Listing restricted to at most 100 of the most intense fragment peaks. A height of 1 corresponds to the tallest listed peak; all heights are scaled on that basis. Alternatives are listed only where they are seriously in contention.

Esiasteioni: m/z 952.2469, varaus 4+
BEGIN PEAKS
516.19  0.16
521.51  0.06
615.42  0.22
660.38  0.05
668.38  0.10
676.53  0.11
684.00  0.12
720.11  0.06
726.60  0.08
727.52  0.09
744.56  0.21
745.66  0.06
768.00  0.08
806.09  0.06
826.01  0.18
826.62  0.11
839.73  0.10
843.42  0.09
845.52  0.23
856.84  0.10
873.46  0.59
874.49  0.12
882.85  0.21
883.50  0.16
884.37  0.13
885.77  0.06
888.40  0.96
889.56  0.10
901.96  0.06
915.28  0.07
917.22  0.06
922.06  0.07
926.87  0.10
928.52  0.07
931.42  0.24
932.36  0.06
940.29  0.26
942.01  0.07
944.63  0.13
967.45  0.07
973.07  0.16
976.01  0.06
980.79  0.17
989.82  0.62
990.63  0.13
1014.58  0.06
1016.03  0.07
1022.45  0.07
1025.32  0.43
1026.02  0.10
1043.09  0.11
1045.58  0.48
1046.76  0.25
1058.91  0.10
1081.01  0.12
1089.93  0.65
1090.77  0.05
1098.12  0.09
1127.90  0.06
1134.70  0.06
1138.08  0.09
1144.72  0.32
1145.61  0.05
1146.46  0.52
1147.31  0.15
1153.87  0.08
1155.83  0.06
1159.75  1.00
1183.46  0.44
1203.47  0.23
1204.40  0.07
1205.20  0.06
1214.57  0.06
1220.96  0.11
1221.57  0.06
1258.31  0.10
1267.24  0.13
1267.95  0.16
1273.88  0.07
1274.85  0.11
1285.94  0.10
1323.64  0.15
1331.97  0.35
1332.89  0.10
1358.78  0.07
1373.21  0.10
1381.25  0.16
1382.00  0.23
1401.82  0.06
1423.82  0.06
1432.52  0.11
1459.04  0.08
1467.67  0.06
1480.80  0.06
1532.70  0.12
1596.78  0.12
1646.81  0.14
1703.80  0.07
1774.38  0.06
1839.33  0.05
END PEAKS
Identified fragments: 516.19 (y5) | 615.42 (y6 +V) | 873.46 (y8 +EE) | 944.63 (y9 +A) | 1045.58 (y10 +T) | 1144.72 (y11 +V) | 1273.88 (y12 +E) | 1401.82 (y13 +Q) | 843.42 (b8) | 521.51 (b10++ +PT) | 676.53 (b13++ +PNV) | 720.11 (b14++ +S) | 826.01 (b16++ +LV) | 883.50 (b17++ +D) | 989.82 (b19++ +LV) | 1025.32 (b20++ +A) | 1089.93 (b21++ +E) | 1203.47 (b23++ +LN) | 1267.24 (b24++ +Q) | 1331.97 (b25++ +E) | 1381.25 (b26++ +V) | 1596.78 (b30++) | 980.79 (b19-H2O++) | 1258.31 (b24-H2O++) | 727.52 (y7-NH3 or b7-NH3) | 744.56 (y7 or b7) | 940.29 (b18++ or b9) | 1146.46 (b22++ or y32+++) | 874.49 (y8 isotope) | 1046.76 (y10 isotope) | 1145.61 (y11 isotope)
Leading candidate: [Formyl]-LNGGAM[Oxidation]RVPTPNVSLVDLVAELNQEVTAEEVNAALK
ID confidence: 0.35
Lower-ranked matches: LNGGAM[Oxidation]RVPT[Formyl]PNVSLVDLVAELNQEVTAEEVNAALK (confidence 0.10); LNGGAM[Oxidation]RVPTPNVS[Formyl]LVDLVAELNQEVTAEEVNAALK (confidence 0.05); anything else (confidence 0.50)
The fragments leave the site open.

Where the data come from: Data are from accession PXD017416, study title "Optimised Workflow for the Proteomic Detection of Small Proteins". Sample organism: Bacillus subtilis subsp. subtilis str. 168. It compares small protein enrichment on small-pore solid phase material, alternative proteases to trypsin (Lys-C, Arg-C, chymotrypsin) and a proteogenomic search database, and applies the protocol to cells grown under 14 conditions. Recorded for this sample: strain: 168 trp+; material: cells (intracellular proteins); extract: Lys-C digest; method: LTQ Orbitrap Elite, CID. Digestion protease: trypsin. Spectra were acquired by CID fragmentation. Low-resolution MS/MS; allow 0.5 m/z on fragment masses.